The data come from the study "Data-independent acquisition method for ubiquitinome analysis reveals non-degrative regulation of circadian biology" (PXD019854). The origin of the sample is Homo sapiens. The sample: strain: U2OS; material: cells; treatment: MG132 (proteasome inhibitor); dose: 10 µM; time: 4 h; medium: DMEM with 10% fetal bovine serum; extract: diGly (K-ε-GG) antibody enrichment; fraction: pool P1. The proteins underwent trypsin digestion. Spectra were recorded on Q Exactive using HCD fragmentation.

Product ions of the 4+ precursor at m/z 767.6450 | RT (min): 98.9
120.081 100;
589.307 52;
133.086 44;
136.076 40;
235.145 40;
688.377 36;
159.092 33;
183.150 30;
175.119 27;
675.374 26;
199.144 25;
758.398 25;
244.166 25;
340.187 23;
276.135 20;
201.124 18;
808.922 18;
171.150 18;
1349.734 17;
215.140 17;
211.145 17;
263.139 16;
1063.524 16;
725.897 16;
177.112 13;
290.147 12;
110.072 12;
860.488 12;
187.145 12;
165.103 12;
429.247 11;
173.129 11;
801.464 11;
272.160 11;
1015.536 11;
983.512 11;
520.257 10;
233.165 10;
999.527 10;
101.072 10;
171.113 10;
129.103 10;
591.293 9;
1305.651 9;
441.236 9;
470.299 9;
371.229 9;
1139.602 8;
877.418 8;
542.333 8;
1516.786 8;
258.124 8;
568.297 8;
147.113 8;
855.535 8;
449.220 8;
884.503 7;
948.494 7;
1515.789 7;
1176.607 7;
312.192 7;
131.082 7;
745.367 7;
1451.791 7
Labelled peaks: {"y1": 175.119, "y2": 290.147, "y4": 589.307, "y5": 688.377, "y6": 801.464, "y7": 948.494, "y8": 1063.524, "y9": 1176.607, "y10": 1305.651, "y12": 1515.789, "y12^2+": 758.398, "y13^2+": 808.922, "b2": 263.139, "b3": 449.220, "b4": 520.257, "b5": 591.293, "b9": 877.418, "y7-CH4SO": 884.503, "y8-CH4SO": 999.527, "y12-CH4SO": 1451.791, "b7-H2O": 745.367, "a2": 235.145, "internal-SI-CO": 173.129, "internal-PI-CO": 183.150, "internal-IT-CO": 187.145, "internal-SI": 201.124, "internal-PI": 211.145, "internal-IT": 215.140, "internal-WA": 258.124, "internal-FQ": 276.135, "internal-ITP": 312.192, "internal-PIE": 340.187, "internal-TPIE": 441.236, "internal-PIEID": 568.297, "imm Q": 101.072, "imm F": 120.081, "imm Y": 136.076, "imm W": 159.092, "y12 isotope": 1516.786}
ID: YVWAATAGGVFQSITPIEIDM[Oxidation]IVGK[GG]DR
Probability: 99%
Next best: -
Chemical formula: C138H215N35O42S | Calculated monoisotopic mass: 3066.5485 Da | Mass error: +0.8 ppm | Bond coverage: 16 of 26 | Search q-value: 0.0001 | Species: Homo sapiens | Order not shown by the fragments: Y1-V2, T6-G9, V10-I14, P16-I17, G24-K25
Further peaks fit a co-eluting peptide: VVITGIGLVTPLGVGTHLVWDR, 3+, precursor 768.11. Ions: b2 199.144, b5 470.299, y8 983.512, y10 1139.602, y12 1349.734